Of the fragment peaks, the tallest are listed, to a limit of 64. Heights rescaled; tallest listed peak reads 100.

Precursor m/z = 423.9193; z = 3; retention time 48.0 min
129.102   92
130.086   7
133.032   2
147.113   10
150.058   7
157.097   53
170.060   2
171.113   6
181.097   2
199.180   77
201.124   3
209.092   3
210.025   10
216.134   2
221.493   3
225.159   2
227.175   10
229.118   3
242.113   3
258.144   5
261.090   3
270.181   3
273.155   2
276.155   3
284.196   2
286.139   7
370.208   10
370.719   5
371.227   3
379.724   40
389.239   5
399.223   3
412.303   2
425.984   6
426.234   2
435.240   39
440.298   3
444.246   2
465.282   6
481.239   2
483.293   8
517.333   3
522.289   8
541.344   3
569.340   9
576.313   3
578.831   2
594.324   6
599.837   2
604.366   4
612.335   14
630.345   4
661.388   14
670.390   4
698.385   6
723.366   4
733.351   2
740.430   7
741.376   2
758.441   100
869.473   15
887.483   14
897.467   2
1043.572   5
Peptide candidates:
* LIGVEPGSKLEK	near certain, 99%
PTMs: none; Formula: C57H100N14O18; Matched intensity: 86%; Cleavages seen: 11 of 11; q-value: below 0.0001; Taxon: Trichoplusia ni; Observed mass: 1268.736 Da; Residues whose order the peaks leave open: none
Assigned peaks: 147.11 y1, 276.16 y2, 389.24 y3, 517.33 y4, 604.37 y5, 661.39 y6, 758.44 y7, 379.72 y7^2, 887.48 y8, 444.25 y8^2, 1043.57 y10, 522.29 y10^2, 578.83 y11^2, 227.18 b2, 284.20 b3, 129.10 y1-H2O, 130.09 y1-NH3, 258.14 y2-H2O, 371.23 y3-H2O, 740.43 y7-H2O, 370.72 y7-H2O^2, 869.47 y8-H2O, 435.24 y8-H2O^2, 199.18 a2, 157.10 internal-GV, 171.11 internal-IG, 201.12 internal-VE-CO, 216.13 internal-SK, 229.12 internal-VE, 242.11 internal-PGS, 270.18 internal-IGV, 273.16 internal-GSK, 286.14 internal-GVE, 370.21 internal-PGSK, 399.22 internal-IGVE, 483.29 internal-PGSKL, 612.34 internal-PGSKLE

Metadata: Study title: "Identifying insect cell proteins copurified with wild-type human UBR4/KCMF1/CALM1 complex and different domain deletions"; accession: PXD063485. The biological material was derived from Trichoplusia ni. Experimental condition: strain: High Five cells; material: purified recombinant human UBR4/KCMF1/CALM1 complex with copurified insect proteins; extract: HisTrap affinity and size-exclusion purification. Digested with trypsin. How were the spectra acquired? On Orbitrap Exploris 480, using HCD.